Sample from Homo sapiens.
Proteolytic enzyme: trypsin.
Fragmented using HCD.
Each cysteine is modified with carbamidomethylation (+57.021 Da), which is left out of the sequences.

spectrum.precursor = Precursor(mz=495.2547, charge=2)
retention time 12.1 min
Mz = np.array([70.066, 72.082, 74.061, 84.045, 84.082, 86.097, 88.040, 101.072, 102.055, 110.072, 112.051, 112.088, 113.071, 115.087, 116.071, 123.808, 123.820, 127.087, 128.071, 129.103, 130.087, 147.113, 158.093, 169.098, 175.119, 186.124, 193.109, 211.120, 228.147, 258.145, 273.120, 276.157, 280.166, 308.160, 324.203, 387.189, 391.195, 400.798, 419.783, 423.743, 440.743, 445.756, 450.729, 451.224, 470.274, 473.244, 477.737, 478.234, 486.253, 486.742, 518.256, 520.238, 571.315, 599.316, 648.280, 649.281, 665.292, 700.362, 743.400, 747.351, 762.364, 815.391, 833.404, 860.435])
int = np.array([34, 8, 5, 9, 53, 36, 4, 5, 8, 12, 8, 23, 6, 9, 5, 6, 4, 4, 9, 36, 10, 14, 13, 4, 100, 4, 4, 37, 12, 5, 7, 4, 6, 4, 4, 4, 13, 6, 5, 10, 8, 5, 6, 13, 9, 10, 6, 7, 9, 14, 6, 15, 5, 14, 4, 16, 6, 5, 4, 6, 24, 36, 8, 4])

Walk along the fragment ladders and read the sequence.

With m/z 495.2547 and charge 2+, the precursor has a neutral mass of 988.495 Da.

In the y series, reading runs from the C-terminus and begins at water plus a proton (19.018):
y1 175.119: +156.101 = R
y3 391.195: +216.076 = a gap consistent with D + T, or E + S
y4 520.238: +129.043 = E
y5 649.281: +129.043 = E
y6 762.364: +113.083 = L/I
Spacing between the final y ion and MH+: 227.14 = a gap consistent with A + R, or L/I + N, or Q + V

b series, read from the N-terminus, beginning at a proton (1.007):
b2 228.147: +227.140 = a gap consistent with A + R, or L/I + N, or Q + V
b4 470.274: +242.127 = a gap consistent with E + L/I, or K + N
b5 599.316: +129.042 = E
b6 700.362: +101.046 = T
b7 815.391: +115.029 = D
Beyond the last b ion, up to the whole peptide (MH+, less water): 156.10 = R

That gives [227.140 Da]LEETDR; these steps do not settle the rest. I and L are not distinguished.

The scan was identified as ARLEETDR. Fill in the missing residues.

Gap 227.140 -> AR (227.138)
Total: 988.494 Da calculated, 988.495 Da from the precursor.

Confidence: 99%
Peak assignments:
m/z 175.119: y1 +R
m/z 391.195: y3 +TD
m/z 520.238: y4 +E
m/z 649.281: y5 +E
m/z 762.364: y6 +L
m/z 228.147: b2 +AR
m/z 470.274: b4 +LE
m/z 599.316: b5 +E
m/z 700.362: b6 +T
m/z 815.391: b7 +D
m/z 158.093: y1-NH3
m/z 273.120: y2-NH3
m/z 450.729: y7-H2O++
m/z 451.224: y7-NH3++
m/z 211.120: b2-NH3
m/z 324.203: b3-NH3
m/z 486.253: parent-H2O++
m/z 486.742: parent-NH3++
m/z 74.061: imm T
m/z 84.045: imm E-H2O
m/z 86.097: imm L/I
m/z 88.040: imm D
m/z 102.055: imm E
m/z 112.088: imm R-NH3